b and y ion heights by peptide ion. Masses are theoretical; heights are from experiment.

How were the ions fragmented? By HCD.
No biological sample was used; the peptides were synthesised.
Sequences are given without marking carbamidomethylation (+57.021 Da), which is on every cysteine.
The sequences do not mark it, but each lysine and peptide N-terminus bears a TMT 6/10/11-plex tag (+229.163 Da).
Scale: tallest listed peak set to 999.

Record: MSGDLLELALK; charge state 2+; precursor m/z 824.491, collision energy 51
620.291|999 "b4+";
733.375|260 "b5+";
361.211|210 "b1+";
376.276|160 "y1+";
846.459|130 "b6+";
975.502|100 "b7+";
448.243|90 "b2+";
489.360|70 "y2+";
505.264|50 "b3+";
560.397|50 "y3+";
673.481|20 "y4+";
802.524|10 "y5+"

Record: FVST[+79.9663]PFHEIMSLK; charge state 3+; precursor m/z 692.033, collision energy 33
707.432|999 "y4+";
376.276|849 "y1+";
576.392|759 "y3+";
627.792|729 "b8++";
489.360|569 "y2+";
820.516|569 "y5+";
543.813|470 "y7++";
665.873|380 "y9++";
684.334|370 "b9++";
949.559|370 "y6+";
563.270|350 "b7++";
988.474|140 "b6+";
476.307|110 "b2+";
749.854|80 "b10++";
377.239|60 "b1+";
744.353|40 "b4+";
1086.618|30 "y7+"

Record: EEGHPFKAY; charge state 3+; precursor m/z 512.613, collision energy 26
427.752|999 "y5++";
682.336|819 "b4+";
854.497|400 "y5+";
545.277|280 "b3+";
610.376|250 "y3+";
341.672|240 "b4++";
757.445|190 "y4+";
589.314|100 "y8++";
488.255|90 "b2+";
182.081|70 "y1+";
463.732|50 "b6++";
524.792|40 "y7++";
253.118|20 "y2+";
359.213|20 "b1+";
390.198|20 "b5++";
496.282|10 "y6++"

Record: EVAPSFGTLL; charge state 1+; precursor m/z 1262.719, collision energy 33
529.318|999 "b3+";
458.281|699 "b2+";
359.213|519 "b1+";
713.403|120 "b5+";
734.408|100 "y7+";
626.371|50 "b4+";
860.472|50 "b6+";
917.493|40 "b7+";
1018.541|40 "b8+";
245.186|20 "y2+";
550.324|20 "y5+";
805.445|20 "y8+";
1131.625|20 "b9+"

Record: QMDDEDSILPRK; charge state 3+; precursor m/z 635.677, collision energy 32
471.819|999 "y6++";
963.393|270 "b6+";
774.400|250 "y11++";
593.853|240 "y8++";
651.367|190 "y9++";
719.323|140 "b4+";
604.296|130 "b3+";
358.229|110 "b1+";
529.332|110 "y7++";
1050.425|90 "b7+";
376.276|80 "y1+";
315.218|60 "y3++";
708.880|50 "y10++";
848.366|50 "b5+";
371.760|40 "y4++";
489.269|40 "b2+";
1163.509|40 "b8+";
428.303|20 "y5++";
742.514|20 "y4+";
765.377|20 "b11++";
942.630|20 "y6+";
1276.593|20 "b9+"

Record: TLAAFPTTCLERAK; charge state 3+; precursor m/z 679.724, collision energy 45
586.376|999 "b4+";
515.339|709 "b3+";
331.218|490 "b1+";
733.445|440 "b5+";
444.302|410 "b2+";
1304.719|340 "y9+";
376.276|320 "y1+";
447.313|280 "y2+";
1305.707|220 "b10+";
652.863|140 "y9++";
302.211|100 "y3++";
603.414|90 "y3+";
1451.788|70 "y10+";
1207.667|60 "y8+";
726.398|50 "y10++";
732.457|50 "y4+";
1106.619|50 "y7+";
1522.825|50 "y11+";
845.541|40 "y5+";
1005.571|30 "y6+";
503.289|20 "y6++";
553.813|20 "y7++";
1434.750|20 "b11+";
1593.862|20 "y12+";
761.916|10 "y11++"

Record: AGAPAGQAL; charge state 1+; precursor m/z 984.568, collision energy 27
429.266|999 "b3+";
556.309|659 "y6+";
782.436|490 "b7+";
853.473|410 "b8+";
597.356|300 "b5+";
654.377|180 "b6+";
301.207|150 "b1+";
358.229|100 "b2+";
627.346|70 "y7+";
684.367|70 "y8+";
526.319|50 "b4+";
388.219|20 "y4+";
331.198|10 "y3+"

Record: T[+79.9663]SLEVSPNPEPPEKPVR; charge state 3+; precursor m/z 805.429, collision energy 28
526.327|999 "y7++";
1051.646|370 "y7+";
639.374|300 "y9++";
744.922|200 "y11++";
411.184|120 "b1+";
839.411|120 "b5+";
364.753|110 "y4++";
740.343|110 "b4+";
1137.539|110 "b8+";
788.438|90 "y12++";
926.443|80 "b6+";
1002.552|70 "y16++";
1277.741|70 "y9+";
175.119|60 "y1+";
837.972|60 "y13++";
1363.634|50 "b10+";
371.240|40 "y3+";
611.300|40 "b3+";
902.494|40 "y14++";
954.593|40 "y6+";
728.498|30 "y4+";
477.800|20 "y6++";
498.216|20 "b2+";
959.036|20 "y15++";
1180.689|20 "y8+";
1488.837|20 "y11+";
696.396|10 "y10++";
1391.784|10 "y10+"

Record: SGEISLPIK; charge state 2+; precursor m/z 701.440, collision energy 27
586.413|999 "y3+";
816.466|569 "b6+";
376.276|440 "y1+";
503.266|280 "b3+";
786.529|280 "y5+";
616.350|260 "b4+";
703.382|240 "b5+";
899.613|170 "y6+";
317.202|140 "b1+";
1026.603|110 "b8+";
489.360|100 "y2+";
699.497|90 "y4+";
374.224|50 "b2+"

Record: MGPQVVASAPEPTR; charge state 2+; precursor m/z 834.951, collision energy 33
361.211|999 "b1+";
373.219|999 "y3+";
418.232|583 "b2+";
742.412|416 "b5+";
1308.691|416 "y13+";
175.119|333 "y1+";
828.421|333 "y8+";
841.480|333 "b6+";
599.315|250 "y5+";
643.344|250 "b4+";
927.489|250 "y9+";
757.384|166 "y7+";
912.517|166 "b7+";
999.549|166 "b8+";
1070.587|166 "b9+";
1251.669|166 "y12+";
1296.682|166 "b11+";
670.352|83 "y6+";
1026.558|83 "y10+"